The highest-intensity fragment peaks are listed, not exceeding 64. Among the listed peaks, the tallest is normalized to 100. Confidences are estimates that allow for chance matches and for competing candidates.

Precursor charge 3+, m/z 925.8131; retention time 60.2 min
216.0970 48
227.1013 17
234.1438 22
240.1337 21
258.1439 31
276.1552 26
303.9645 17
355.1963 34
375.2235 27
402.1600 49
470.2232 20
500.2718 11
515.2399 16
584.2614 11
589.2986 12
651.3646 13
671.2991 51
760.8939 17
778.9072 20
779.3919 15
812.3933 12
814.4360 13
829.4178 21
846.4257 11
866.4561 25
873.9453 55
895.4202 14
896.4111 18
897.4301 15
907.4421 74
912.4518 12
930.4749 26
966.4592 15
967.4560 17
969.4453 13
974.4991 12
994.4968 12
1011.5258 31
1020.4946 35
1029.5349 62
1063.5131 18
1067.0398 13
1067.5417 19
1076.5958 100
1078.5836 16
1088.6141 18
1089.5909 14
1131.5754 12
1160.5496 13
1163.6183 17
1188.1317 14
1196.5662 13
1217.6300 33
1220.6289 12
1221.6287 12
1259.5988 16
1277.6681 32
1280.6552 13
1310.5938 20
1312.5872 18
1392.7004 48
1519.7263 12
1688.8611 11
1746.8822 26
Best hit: NTADLKWTVPEKDGGSPITNYIVEK
Confidence in the match: 0.99
Mods: none; Chemical formula: C124H195N31O41; Calculated mass: 2774.4127 Da; Precursor error: +1.7 ppm; Cleavages seen: 17 of 24; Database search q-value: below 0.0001
Fragment matches: 276.1552 = y2, 375.2235 = y3, 651.3646 = y5, 866.4561 = y7, 1076.5958 = y9, 1163.6183 = y10, 1220.6289 = y11, 1277.6681 = y12, 1392.7004 = y13, 760.8939 = y14^2+, 1746.8822 = y16, 873.9453 = y16^2+, 1067.0398 = y19^2+, 1280.6552 = y23^2+, 216.0970 = b2, 402.1600 = b4, 515.2399 = b5, 829.4178 = b7, 930.4749 = b8, 1029.5349 = b9, 258.1439 = y2-H2O, 812.3933 = b7-NH3, 912.4518 = b8-H2O, 1011.5258 = b9-H2O, 227.1013 = internal PE, 355.1963 = internal PEK, 470.2232 = internal PEKD, 584.2614 = internal PEKDGG, 589.2986 = internal PITNY, 1067.5417 = y19^2+ iso1, 1221.6287 = y11 iso1

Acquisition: The sample originates from Mus musculus. The digest was prepared with trypsin. Peptides were fragmented with HCD and the spectra were recorded on Q Exactive HF.